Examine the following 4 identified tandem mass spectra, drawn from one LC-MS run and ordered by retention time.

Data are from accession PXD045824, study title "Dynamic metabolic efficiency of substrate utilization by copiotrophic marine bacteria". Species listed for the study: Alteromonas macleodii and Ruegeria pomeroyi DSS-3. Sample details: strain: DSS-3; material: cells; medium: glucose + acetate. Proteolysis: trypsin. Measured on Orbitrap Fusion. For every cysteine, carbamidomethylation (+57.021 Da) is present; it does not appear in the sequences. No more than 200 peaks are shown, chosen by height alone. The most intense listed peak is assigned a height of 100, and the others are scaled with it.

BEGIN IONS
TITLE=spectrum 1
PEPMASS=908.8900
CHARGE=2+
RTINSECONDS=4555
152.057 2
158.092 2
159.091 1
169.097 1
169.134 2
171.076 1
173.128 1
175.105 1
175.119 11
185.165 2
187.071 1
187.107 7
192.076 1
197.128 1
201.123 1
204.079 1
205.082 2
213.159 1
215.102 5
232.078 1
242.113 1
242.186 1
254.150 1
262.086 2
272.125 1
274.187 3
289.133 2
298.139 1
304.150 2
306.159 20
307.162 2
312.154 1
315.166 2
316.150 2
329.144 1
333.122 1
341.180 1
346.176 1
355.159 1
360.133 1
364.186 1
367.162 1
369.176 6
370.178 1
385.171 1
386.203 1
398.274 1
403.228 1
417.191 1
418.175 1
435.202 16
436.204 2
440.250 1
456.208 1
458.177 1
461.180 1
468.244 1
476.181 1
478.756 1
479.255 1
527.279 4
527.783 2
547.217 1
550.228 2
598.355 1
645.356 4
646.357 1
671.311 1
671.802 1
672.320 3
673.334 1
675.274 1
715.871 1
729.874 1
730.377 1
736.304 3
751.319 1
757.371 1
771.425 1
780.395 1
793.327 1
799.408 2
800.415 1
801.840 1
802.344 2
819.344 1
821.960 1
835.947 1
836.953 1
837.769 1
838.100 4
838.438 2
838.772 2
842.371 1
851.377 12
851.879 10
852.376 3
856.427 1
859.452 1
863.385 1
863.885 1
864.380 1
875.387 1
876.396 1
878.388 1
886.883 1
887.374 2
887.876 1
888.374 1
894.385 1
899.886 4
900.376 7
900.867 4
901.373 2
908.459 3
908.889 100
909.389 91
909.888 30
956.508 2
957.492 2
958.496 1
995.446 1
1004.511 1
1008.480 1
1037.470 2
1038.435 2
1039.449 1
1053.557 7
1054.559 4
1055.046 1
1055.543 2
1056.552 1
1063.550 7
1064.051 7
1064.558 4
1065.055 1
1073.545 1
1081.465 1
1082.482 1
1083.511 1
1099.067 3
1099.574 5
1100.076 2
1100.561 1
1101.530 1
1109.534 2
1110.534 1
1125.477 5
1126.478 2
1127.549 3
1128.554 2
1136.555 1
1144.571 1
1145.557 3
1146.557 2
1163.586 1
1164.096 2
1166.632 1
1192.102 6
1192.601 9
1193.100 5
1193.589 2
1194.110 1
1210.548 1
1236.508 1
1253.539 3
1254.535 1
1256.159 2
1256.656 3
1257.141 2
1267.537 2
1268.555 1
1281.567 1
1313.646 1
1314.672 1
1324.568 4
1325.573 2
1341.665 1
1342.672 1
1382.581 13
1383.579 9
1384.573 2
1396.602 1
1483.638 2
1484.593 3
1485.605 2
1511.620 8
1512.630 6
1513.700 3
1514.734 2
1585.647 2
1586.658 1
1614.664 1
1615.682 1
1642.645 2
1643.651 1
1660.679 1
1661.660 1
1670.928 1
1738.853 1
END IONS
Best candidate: DVTCAQSYRWDEMR [very strong, 99%]
PTMs: only the fixed ones; Chemical formula: C75H113N23O26S2; Matched intensity: 65%; Precursor neutral mass: 1815.765 Da; Stretches of unproven order: S7-R9
Ion assignments: {"175.119": "y1", "306.159": "y2", "435.202": "y3", "550.228": "y4", "736.304": "y5", "751.319": "y11(2+)", "801.840": "y12(2+)", "851.377": "y13(2+)", "215.102": "b2", "316.150": "b3", "476.181": "b4", "547.217": "b5", "675.274": "b6", "1081.465": "b9", "1382.581": "b11", "1511.620": "b12", "158.092": "y1-NH3", "289.133": "y2-NH3", "417.191": "y3-H2O", "418.175": "y3-NH3", "875.387": "y6-NH3", "1037.470": "y7-H2O", "1038.435": "y7-NH3", "1125.477": "y8-NH3", "1253.539": "y9-NH3", "1324.568": "y10-NH3", "1484.593": "y11-NH3", "1585.647": "y12-NH3", "793.327": "y12-NH3(2+)", "842.371": "y13-H2O(2+)", "298.139": "b3-H2O", "187.107": "a2", "899.886": "prec-H2O(2+)", "900.376": "prec-NH3(2+)", "908.889": "prec(2+)", "173.128": "internal VT-CO", "201.123": "internal VT", "262.086": "internal TC", "333.122": "internal TCA", "360.133": "internal CAQ", "461.180": "internal TCAQ", "159.091": "immonium W", "307.162": "y2 isotope", "436.204": "y3 isotope", "802.344": "y12(2+) isotope", "851.879": "y13(2+) isotope", "852.376": "y13(2+) 2nd isotope", "876.396": "y6-NH3 isotope", "909.389": "prec(2+) isotope", "909.888": "prec(2+) 2nd isotope", "1126.478": "y8-NH3 isotope", "1254.535": "y9-NH3 isotope", "1325.573": "y10-NH3 isotope", "1383.579": "b11 isotope", "1384.573": "b11 2nd isotope", "1485.605": "y11-NH3 isotope", "1512.630": "b12 isotope", "1586.658": "y12-NH3 isotope"}
Likely interfering peptide: VLKGEAPNTERPGAHLPPVDLEEVR, charge 3, m/z 908.49; its peaks: b2 213.159, y2 274.187, b4 398.274, y3 403.228, b6 598.355, y5 645.356, y7 859.452, y8 956.508, y9 1053.557, y10 1166.632

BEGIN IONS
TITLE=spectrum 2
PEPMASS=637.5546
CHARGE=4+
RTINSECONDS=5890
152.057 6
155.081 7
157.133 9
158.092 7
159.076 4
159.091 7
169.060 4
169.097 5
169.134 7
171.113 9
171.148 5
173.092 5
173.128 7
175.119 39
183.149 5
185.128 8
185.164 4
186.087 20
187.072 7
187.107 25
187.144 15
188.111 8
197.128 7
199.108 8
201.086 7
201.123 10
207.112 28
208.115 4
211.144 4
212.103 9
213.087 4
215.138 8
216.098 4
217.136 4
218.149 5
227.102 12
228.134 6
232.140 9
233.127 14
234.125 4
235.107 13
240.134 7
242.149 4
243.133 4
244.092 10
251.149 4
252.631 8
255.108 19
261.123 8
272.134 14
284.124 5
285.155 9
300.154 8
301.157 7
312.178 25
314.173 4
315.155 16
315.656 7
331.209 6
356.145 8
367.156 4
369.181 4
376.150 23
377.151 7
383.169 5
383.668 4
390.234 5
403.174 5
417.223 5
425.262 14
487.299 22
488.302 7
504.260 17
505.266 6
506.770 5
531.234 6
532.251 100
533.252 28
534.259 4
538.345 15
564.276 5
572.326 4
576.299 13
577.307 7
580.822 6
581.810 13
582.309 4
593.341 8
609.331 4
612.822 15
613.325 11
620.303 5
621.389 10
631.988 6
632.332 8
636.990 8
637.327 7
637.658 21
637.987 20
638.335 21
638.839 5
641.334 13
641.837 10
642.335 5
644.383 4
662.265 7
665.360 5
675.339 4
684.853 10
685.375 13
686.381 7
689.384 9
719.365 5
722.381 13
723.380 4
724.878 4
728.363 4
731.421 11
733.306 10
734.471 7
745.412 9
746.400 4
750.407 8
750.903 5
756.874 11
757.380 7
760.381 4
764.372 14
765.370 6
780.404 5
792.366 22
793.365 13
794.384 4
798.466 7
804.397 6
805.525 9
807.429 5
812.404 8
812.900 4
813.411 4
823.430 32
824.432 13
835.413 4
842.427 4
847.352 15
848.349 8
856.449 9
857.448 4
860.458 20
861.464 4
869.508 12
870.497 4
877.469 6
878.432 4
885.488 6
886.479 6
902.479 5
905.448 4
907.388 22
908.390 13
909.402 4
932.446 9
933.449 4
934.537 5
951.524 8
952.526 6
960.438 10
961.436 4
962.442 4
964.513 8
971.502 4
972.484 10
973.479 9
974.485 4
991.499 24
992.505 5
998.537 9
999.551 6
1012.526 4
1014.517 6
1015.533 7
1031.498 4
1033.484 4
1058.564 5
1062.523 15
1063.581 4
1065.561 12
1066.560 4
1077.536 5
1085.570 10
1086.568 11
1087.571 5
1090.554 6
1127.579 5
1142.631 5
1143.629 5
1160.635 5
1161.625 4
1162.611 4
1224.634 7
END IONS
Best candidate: DRPYPYDQGSSGPEEALM(+15.99)LLHR [very strong, 99%]
PTMs: oxidation on M18; Chemical formula: C110H167N31O37S; Matched intensity: 34%; Precursor neutral mass: 2546.189 Da; Stretches of unproven order: D1-R2, P3-Y4
Ion assignments: {"175.119": "y1", "312.178": "y2", "425.262": "y3", "538.345": "y4", "685.375": "y5", "798.466": "y6", "869.508": "y7", "998.537": "y8", "1127.579": "y9", "1224.634": "y10", "612.822": "y10(2+)", "641.334": "y11(2+)", "684.853": "y12(2+)", "728.363": "y13(2+)", "756.874": "y14(2+)", "272.134": "b2", "532.251": "b4", "315.155": "b5(2+)", "792.366": "b6", "907.388": "b7", "158.092": "y1-NH3", "734.471": "y6-CH4SO", "1063.581": "y9-CH4SO", "1160.635": "y10-CH4SO", "580.822": "y10-CH4SO(2+)", "609.331": "y11-CH4SO(2+)", "632.332": "y11-H2O(2+)", "719.365": "y13-H2O(2+)", "724.878": "y14-CH4SO(2+)", "255.108": "b2-NH3", "764.372": "a6", "284.124": "internal GPE", "314.173": "internal EAL", "356.145": "internal PEE", "376.150": "internal PYD", "417.223": "internal RPY", "315.656": "b5(2+) isotope", "377.151": "internal PYD isotope", "533.252": "b4 isotope", "534.259": "b4 2nd isotope", "613.325": "y10(2+) isotope", "641.837": "y11(2+) isotope", "642.335": "y11(2+) 2nd isotope", "686.381": "y5 isotope", "757.380": "y14(2+) isotope", "765.370": "a6 isotope", "793.365": "b6 isotope", "908.390": "b7 isotope"}
Likely interfering peptide: ANVMESGILWR, charge 2, m/z 638.33; its peaks: b2 186.087, b3 285.155, y5 644.383, y6 731.421, y7 860.458, y8 991.499

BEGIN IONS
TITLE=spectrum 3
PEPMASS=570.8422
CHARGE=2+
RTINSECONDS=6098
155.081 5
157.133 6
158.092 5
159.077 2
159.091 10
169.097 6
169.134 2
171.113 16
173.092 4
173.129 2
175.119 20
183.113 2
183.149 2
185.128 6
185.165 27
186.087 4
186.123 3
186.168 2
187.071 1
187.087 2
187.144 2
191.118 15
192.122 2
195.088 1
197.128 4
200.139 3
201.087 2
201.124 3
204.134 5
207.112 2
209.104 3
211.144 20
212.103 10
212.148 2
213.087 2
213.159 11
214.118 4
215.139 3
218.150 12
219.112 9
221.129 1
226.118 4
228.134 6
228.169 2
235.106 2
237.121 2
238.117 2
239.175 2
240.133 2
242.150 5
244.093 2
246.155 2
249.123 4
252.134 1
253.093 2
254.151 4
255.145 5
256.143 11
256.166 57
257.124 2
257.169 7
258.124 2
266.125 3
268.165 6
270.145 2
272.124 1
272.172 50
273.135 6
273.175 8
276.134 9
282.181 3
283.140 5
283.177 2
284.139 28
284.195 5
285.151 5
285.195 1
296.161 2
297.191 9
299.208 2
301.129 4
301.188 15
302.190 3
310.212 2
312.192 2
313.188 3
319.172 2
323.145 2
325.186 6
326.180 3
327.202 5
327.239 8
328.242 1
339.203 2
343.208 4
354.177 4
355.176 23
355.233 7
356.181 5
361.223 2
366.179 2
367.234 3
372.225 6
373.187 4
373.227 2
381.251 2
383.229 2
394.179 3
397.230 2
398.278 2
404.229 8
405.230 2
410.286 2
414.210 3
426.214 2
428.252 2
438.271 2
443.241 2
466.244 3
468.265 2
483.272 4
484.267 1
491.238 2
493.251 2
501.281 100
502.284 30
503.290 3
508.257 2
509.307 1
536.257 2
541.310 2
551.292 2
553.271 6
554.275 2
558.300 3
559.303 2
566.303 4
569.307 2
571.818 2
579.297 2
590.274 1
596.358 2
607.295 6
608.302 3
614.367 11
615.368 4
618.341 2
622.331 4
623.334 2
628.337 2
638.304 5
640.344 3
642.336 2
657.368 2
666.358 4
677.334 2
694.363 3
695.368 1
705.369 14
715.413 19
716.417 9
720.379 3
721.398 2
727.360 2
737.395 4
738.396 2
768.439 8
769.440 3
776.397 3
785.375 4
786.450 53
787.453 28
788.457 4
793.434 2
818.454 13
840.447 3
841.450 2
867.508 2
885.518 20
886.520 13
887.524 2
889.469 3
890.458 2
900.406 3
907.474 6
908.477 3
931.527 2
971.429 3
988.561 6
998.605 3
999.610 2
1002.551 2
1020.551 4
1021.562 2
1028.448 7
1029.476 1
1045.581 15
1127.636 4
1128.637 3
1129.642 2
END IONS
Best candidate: AALVATLPWAK [very strong, 99%]
PTMs: none; Chemical formula: C55H89N13O13; Matched intensity: 40%; Precursor neutral mass: 1139.670 Da; Stretches of unproven order: A10-K11
Ion assignments: {"218.150": "y2", "404.229": "y3", "501.281": "y4", "614.367": "y5", "715.413": "y6", "786.450": "y7", "885.518": "y8", "998.605": "y9", "256.166": "b3", "355.233": "b4", "200.139": "y2-H2O", "201.124": "y2-NH3", "483.272": "y4-H2O", "768.439": "y7-H2O", "867.508": "y8-H2O", "509.307": "b6-H2O", "228.169": "a3", "327.239": "a4", "284.195": "internal ALV", "312.192": "internal TLP", "355.176": "internal PWA", "383.229": "internal ATLP", "159.091": "immonium W", "257.169": "b3 isotope", "285.195": "internal ALV isotope", "328.242": "a4 isotope", "356.181": "internal PWA isotope", "405.230": "y3 isotope", "502.284": "y4 isotope", "503.290": "y4 2nd isotope", "615.368": "y5 isotope", "716.417": "y6 isotope", "769.440": "y7-H2O isotope", "787.453": "y7 isotope", "788.457": "y7 2nd isotope", "886.520": "y8 isotope", "887.524": "y8 2nd isotope", "999.610": "y9 isotope"}

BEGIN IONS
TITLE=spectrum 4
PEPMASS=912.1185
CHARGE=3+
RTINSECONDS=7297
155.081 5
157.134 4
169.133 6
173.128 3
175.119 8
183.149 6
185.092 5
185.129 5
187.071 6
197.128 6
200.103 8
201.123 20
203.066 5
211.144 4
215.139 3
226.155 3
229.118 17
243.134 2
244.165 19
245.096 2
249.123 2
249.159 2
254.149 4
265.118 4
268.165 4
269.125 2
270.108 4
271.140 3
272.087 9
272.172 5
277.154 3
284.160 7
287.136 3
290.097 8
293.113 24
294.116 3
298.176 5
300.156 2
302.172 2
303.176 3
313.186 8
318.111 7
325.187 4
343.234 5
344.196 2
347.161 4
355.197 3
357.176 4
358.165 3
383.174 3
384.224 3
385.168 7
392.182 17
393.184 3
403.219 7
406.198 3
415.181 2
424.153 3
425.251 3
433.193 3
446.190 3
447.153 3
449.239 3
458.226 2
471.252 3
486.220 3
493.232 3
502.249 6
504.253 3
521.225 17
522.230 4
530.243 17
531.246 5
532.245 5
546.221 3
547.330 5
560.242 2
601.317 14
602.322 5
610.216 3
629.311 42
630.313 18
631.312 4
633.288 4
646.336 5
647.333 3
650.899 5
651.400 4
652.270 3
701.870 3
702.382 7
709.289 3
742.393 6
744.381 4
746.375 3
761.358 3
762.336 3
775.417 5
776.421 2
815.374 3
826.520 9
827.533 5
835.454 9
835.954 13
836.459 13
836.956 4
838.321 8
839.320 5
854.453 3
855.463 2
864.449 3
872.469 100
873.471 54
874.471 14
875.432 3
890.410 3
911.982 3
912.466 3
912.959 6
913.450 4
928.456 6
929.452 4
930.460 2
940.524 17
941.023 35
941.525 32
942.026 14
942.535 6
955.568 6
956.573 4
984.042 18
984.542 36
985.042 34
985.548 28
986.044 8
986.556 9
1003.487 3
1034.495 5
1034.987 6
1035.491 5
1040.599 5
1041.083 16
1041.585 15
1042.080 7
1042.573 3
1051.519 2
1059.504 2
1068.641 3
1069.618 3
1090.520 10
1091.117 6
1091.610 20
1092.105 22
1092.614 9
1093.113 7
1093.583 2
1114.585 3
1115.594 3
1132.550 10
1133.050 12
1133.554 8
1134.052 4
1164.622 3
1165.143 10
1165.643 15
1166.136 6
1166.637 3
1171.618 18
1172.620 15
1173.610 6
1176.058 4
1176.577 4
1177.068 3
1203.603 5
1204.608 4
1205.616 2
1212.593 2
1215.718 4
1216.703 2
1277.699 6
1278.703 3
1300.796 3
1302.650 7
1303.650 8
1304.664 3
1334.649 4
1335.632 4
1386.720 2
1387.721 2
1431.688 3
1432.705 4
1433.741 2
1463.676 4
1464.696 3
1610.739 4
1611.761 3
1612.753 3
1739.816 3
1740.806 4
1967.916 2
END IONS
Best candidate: LAQASPVTGGLEFEMLSIEDKDMPR [very strong, 99%]
PTMs: none; Chemical formula: C118H192N30O40S2; Matched intensity: 14%; Precursor neutral mass: 2733.334 Da; Stretches of unproven order: L1-A2, P6-V7, T8-L11, K21-D22
Ion assignments: {"175.119": "y1", "272.172": "y2", "403.219": "y3", "646.336": "y5", "761.358": "y6", "890.410": "y7", "1003.487": "y8", "502.249": "y8(2+)", "1090.520": "y9", "1203.603": "y10", "1334.649": "y11", "1463.676": "y12", "1610.739": "y13", "1739.816": "y14", "1034.495": "y18(2+)", "1132.550": "y20(2+)", "1176.058": "y21(2+)", "185.129": "b2", "313.186": "b3", "384.224": "b4", "471.252": "b5", "629.311": "y5-NH3", "864.449": "b10-H2O", "157.134": "a2", "630.313": "y5-NH3 isotope", "631.312": "y5-NH3 2nd isotope", "1133.050": "y20(2+) isotope", "1133.554": "y20(2+) 2nd isotope", "1134.052": "y20(2+) 3rd isotope", "1204.608": "y10 isotope", "1205.616": "y10 2nd isotope", "1740.806": "y14 isotope"}
Likely interfering peptide: DLYEMGEIPPMGFVPK, charge 2, m/z 911.94; its peaks: b2 229.118, y2 244.165, y3 343.234, b3 392.182, b4 521.225, b5 652.270, b6 709.289, y7 775.417, y8 872.469, y9 985.548, y11 1171.618